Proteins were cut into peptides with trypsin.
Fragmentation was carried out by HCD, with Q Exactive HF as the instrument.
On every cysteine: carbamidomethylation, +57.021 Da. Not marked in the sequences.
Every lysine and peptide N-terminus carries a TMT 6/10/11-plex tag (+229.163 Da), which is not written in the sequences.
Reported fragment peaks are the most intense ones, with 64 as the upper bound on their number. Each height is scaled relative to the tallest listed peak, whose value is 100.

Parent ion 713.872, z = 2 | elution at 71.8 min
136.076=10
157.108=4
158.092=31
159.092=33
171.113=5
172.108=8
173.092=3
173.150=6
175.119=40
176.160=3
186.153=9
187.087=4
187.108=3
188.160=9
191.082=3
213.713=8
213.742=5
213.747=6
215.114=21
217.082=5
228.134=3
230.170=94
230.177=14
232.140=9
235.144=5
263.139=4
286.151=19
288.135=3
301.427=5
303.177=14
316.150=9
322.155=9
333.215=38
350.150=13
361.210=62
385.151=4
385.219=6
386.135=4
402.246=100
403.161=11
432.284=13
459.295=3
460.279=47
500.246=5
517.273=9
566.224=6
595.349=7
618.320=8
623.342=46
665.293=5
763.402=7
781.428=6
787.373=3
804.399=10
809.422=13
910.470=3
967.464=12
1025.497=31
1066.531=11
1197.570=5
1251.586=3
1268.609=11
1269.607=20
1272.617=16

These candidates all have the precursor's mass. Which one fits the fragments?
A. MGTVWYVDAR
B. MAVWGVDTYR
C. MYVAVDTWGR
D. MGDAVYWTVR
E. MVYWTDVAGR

The peptide is MVYWTDVAGR (E). Ion matches (b and y): 3 for A, 3 for B, 6 for C, 3 for D and 15 for E.

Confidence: 0.99
Ion assignments: {"402.246": "y4", "230.170": "intact tag", "361.210": "b1", "460.279": "b2", "623.342": "b3", "175.119": "y1", "333.215": "a1", "159.092": "imm W", "1025.497": "b6", "158.092": "y1-NH3", "215.114": "y2-NH3", "286.151": "y3-NH3", "303.177": "y3", "350.150": "YW internal", "432.284": "a2", "809.422": "b4", "967.464": "y8", "403.161": "WTD internal", "1066.531": "y9", "804.399": "y7", "136.076": "imm Y", "232.140": "y2", "316.150": "TDV internal", "517.273": "y5", "322.155": "YW-CO internal", "618.320": "y6", "595.349": "a3", "781.428": "a4", "566.224": "YWTD internal", "385.219": "y4-NH3", "235.144": "VY-CO internal", "217.082": "TD internal", "500.246": "y5-NH3", "171.113": "VA internal", "157.108": "y1-H2O", "385.151": "WTD-H2O internal", "263.139": "VY internal", "910.470": "b5", "288.135": "WT internal", "787.373": "y7-NH3", "228.134": "VAG internal"}